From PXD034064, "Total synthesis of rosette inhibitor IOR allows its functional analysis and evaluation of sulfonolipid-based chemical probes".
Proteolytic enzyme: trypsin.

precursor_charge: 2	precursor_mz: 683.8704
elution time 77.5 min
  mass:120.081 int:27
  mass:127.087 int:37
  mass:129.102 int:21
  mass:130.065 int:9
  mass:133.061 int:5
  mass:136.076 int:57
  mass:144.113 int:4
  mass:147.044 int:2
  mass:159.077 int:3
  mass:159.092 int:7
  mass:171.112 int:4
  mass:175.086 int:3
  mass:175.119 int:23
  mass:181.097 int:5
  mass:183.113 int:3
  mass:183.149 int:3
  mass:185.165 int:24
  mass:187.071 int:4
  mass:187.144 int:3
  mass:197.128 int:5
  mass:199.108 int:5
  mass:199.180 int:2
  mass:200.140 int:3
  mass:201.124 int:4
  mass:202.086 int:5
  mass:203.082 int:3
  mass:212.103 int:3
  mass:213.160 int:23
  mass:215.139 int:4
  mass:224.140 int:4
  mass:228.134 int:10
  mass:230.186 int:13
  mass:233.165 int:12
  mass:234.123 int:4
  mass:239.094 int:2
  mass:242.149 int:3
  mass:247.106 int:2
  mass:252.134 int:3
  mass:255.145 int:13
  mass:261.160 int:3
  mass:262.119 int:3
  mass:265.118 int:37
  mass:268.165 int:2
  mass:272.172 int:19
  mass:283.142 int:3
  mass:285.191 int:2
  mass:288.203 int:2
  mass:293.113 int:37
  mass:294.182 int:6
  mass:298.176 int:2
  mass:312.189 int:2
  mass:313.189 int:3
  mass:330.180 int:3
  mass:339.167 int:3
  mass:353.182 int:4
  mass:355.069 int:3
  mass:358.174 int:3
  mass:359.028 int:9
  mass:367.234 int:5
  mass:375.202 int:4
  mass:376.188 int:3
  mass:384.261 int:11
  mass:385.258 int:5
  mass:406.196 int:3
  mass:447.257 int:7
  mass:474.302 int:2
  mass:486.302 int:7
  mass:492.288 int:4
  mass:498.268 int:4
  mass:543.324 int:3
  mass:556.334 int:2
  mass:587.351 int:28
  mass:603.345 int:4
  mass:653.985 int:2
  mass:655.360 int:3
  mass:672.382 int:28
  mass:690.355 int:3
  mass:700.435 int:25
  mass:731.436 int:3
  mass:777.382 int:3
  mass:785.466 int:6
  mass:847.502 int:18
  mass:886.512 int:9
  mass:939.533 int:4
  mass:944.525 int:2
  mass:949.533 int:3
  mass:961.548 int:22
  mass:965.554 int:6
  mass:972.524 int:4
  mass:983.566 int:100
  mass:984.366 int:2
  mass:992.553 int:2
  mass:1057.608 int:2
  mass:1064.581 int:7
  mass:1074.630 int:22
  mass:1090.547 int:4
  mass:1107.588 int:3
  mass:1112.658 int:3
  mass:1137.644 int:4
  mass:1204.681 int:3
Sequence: YELNFLTTIPR 0.99
Mods: none | Calculated monoisotopic mass: 1365.7293 Da | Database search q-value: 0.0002 | Protein match: Uncharacterized protein (PTSG_00606, F2TWY8) | Neutral mass: 1365.726 Da | Residues whose order the peaks leave open: Y1-E2
Fragment ions:
175.119	y1
272.172	y2
385.258	y3
486.302	y4
587.351	y5
294.182	y5²⁺
700.435	y6
847.502	y7
961.548	y8
1074.630	y9
293.113	b2
406.196	b3
255.145	y2-NH3
944.525	y8-NH3
1057.608	y9-NH3
265.118	a2
312.189	internal-TIP
375.202	internal-LNF
120.081	Imm-F
136.076	Imm-Y